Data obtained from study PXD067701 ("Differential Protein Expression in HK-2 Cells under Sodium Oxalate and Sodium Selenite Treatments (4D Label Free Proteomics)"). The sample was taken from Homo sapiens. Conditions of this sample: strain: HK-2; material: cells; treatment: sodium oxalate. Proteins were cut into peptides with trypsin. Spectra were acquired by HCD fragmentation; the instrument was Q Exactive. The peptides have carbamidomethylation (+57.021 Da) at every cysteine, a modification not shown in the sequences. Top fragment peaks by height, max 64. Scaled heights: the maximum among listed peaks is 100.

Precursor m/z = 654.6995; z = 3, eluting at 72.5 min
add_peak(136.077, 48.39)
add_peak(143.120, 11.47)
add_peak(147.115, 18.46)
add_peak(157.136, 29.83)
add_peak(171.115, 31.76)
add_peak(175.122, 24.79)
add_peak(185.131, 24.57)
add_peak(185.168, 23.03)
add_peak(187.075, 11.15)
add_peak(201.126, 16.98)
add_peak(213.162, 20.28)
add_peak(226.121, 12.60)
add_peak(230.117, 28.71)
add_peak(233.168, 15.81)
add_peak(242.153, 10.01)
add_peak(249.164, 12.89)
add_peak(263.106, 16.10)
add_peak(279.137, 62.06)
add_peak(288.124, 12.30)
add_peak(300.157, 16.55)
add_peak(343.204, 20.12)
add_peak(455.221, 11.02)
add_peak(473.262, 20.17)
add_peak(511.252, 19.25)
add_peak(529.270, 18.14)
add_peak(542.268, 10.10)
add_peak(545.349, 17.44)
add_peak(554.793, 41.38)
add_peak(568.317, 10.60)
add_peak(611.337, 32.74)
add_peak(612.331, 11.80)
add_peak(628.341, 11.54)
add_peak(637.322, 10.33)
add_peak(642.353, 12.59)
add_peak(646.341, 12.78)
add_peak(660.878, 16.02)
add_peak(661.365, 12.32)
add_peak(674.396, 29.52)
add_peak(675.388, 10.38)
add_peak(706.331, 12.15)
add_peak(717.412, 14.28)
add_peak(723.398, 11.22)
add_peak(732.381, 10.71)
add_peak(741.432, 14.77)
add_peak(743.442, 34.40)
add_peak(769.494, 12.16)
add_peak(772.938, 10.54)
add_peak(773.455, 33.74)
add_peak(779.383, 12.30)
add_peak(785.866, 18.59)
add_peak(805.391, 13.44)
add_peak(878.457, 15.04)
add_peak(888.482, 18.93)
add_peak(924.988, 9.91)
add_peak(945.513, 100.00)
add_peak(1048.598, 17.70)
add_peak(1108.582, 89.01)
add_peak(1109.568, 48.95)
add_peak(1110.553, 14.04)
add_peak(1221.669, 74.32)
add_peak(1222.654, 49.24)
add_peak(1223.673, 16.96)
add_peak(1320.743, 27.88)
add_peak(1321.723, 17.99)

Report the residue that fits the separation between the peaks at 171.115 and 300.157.
The distance between the peaks is 129.042, which fits the residue mass of glutamate (E), 129.043.

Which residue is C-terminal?
The residue is arginine (R).

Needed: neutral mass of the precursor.
1961.077 Da; that is (m/z − 1.00728) times 3.

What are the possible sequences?
  LGETQLVLYGDVEELKR (confidence 99%)

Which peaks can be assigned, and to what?
immonium Y: 136.077
a2: 143.120
b2: 171.115
y1: 175.122
internal-LV-CO: 185.168
internal-GE: 187.075
internal-LV: 213.162
internal-TQ: 230.117
internal-QL: 242.153
internal-GET: 288.124
b3: 300.157
internal-TQL: 343.204
y8^2+: 473.262
b5-H2O: 511.252
b5: 529.270
y4: 545.349
y9^2+: 554.793
y10^2+: 611.337
b6: 642.353
y11^2+: 660.878
y5: 674.396
y12^2+: 717.412
b7: 741.432
y13-NH3^2+: 772.938
y6: 773.455
y7: 888.482
y16^2+: 924.988
y8: 945.513
y9: 1108.582
y10: 1221.669
y11: 1320.743

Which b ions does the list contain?
b2, b3, b5, b6 and b7.